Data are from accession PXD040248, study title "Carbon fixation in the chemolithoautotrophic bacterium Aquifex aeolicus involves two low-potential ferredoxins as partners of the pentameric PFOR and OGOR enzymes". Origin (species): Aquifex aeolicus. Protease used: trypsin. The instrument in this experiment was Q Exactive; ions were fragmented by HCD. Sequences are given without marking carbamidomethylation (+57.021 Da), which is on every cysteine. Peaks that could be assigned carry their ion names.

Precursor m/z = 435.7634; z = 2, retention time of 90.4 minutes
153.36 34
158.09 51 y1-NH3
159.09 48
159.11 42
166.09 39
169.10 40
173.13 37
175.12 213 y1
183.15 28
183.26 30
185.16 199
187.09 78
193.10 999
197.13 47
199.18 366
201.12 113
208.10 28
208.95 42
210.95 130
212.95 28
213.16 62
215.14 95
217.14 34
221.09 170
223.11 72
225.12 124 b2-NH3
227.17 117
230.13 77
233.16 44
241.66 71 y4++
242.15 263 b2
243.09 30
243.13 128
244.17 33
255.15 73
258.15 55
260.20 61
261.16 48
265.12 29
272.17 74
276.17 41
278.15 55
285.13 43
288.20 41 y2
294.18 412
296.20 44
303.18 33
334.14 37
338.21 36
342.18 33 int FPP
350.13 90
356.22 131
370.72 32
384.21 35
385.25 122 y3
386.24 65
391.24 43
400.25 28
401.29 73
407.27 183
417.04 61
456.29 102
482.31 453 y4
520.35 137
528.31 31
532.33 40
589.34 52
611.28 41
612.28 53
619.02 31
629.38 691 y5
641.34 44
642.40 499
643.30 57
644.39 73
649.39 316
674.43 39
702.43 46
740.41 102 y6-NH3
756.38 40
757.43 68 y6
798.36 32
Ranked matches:
#1 IQFPPLR: high, 99%
Formula: C42H67N11O9; Theoretical neutral mass: 869.5123 Da; Precursor mass error: -0.1 ppm; Bonds covered: 6 of 6; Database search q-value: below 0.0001; Protein: Cyclic di-GMP-binding protein (aq_1400, O67400); Position in protein: 484-490; Species: Aquifex aeolicus; Neutral mass: 869.512 Da; Residues the ladder does not order: none